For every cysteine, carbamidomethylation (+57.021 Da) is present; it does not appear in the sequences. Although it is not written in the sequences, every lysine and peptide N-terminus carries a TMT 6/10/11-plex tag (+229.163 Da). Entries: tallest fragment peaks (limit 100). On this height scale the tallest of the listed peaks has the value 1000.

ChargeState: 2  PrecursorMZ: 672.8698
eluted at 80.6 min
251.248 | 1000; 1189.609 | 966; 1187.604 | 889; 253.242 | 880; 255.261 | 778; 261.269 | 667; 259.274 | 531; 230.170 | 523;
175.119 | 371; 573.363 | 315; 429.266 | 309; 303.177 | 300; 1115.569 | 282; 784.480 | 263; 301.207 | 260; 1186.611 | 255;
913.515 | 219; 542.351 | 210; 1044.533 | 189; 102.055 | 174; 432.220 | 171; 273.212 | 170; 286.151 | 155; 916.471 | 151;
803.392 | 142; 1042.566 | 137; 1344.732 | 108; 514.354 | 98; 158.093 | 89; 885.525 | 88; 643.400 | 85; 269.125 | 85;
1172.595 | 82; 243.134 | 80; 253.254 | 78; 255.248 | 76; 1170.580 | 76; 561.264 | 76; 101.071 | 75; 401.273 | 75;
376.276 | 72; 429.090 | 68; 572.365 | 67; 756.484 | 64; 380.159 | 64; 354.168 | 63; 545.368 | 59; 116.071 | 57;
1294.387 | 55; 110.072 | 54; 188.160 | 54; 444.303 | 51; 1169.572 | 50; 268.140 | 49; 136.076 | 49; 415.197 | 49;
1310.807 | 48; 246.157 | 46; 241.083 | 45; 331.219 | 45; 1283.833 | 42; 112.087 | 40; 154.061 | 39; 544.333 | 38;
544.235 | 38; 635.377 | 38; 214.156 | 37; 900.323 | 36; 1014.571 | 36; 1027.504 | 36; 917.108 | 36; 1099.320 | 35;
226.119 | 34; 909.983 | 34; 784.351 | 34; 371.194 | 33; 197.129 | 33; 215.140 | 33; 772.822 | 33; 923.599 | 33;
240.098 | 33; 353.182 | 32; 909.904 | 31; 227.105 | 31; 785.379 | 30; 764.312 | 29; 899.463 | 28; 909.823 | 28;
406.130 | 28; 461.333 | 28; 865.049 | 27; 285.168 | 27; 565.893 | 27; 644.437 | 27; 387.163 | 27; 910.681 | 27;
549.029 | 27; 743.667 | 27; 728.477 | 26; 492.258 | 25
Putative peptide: AQIELEEQR - 0.99
Calculated mass: 1343.7248 Da; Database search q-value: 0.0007; Source protein: Protein FAM161A (MGAL_10B076631, A0A8B6CW84); Protein positions: 316-324; Order not fixed by the main ion series: E4-L5
Fragment assignments:
m/z 101.071: imm. Q
m/z 102.055: imm. E
m/z 112.087: imm. R-NH3
m/z 158.093: y1-NH3
m/z 175.119: y1
m/z 230.170: cleaved tag
m/z 273.212: a1
m/z 285.168: y2-H2O
m/z 286.151: y2-NH3
m/z 301.207: b1
m/z 303.177: y2
m/z 353.182: int(QIE-H2O)
m/z 371.194: int(QIE)
m/z 401.273: a2
m/z 415.197: y3-NH3
m/z 429.266: b2
m/z 432.220: y3
m/z 514.354: a3
m/z 542.351: b3
m/z 544.235: y4-NH3
m/z 561.264: y4
m/z 756.484: a5
m/z 784.480: b5
m/z 785.379: y6-H2O
m/z 803.392: y6
m/z 885.525: a6
m/z 913.515: b6
m/z 916.471: y7
m/z 1014.571: a7
m/z 1027.504: y8-NH3
m/z 1042.566: b7
m/z 1044.533: y8
m/z 1344.732: prec

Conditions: The biological source of the sample is Mytilus galloprovincialis. Digestion enzyme: trypsin. Data were collected on LTQ Orbitrap Elite.